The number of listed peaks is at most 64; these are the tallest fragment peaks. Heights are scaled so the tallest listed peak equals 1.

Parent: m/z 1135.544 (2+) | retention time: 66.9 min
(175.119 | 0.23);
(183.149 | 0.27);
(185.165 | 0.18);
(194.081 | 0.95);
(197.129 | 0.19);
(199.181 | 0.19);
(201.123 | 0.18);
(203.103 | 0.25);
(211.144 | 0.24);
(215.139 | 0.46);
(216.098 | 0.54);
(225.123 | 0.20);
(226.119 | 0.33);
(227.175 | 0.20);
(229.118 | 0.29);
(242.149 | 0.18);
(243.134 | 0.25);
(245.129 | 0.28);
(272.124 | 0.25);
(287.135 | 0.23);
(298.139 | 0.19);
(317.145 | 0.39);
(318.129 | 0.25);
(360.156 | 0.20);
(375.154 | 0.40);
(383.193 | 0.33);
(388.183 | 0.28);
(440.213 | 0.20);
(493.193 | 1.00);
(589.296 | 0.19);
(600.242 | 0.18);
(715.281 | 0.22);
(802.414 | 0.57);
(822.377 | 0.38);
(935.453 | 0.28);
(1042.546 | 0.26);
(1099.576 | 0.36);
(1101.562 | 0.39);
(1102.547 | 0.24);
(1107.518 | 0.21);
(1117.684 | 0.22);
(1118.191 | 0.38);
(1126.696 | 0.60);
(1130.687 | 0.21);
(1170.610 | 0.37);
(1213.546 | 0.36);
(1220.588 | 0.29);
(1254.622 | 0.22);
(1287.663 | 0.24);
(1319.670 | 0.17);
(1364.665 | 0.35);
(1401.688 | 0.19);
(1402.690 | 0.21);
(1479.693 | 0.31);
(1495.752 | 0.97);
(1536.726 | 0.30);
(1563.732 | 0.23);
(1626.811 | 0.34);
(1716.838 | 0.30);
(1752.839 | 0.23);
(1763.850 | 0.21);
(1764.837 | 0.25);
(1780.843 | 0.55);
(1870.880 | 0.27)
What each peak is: 935.453 y17^2+; 243.134 b2 +EI; 1254.622 b11; 1401.688 b12 +F; 1763.850 b16; 203.103 y2-H2O; 317.145 y3-H2O; 318.129 y3-NH3; 388.183 y4-H2O; 225.123 b2-H2O; 383.193 b4-H2O; 215.139 a2; 1402.690 b12 13C
ID: EIGTPIIMHDFFTGGFTANTT (90%)
PTMs: none | Monoisotopic mass: 2269.0725 Da | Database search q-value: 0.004 | Taxon: Synechocystis sp. | Precursor neutral mass: 2269.073 Da | Termini: one end was not made by the enzyme | Order not shown by the fragments: E1-I2, G3-T4, P5-F11, T13-F16, T17-T21

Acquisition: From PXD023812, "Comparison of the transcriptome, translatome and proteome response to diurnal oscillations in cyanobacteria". Taxonomy: Synechocystis sp. PCC 6803 substr. GT-I. Conditions of this sample: strain: PCC 6803 substrain GT-I; material: cells; medium: BG-11; setting: turbidostat photobioreactor, artificial day-night light regime, 7% CO2. The protein sample was treated with trypsin for digestion. Acquisition: HCD on Q Exactive HF.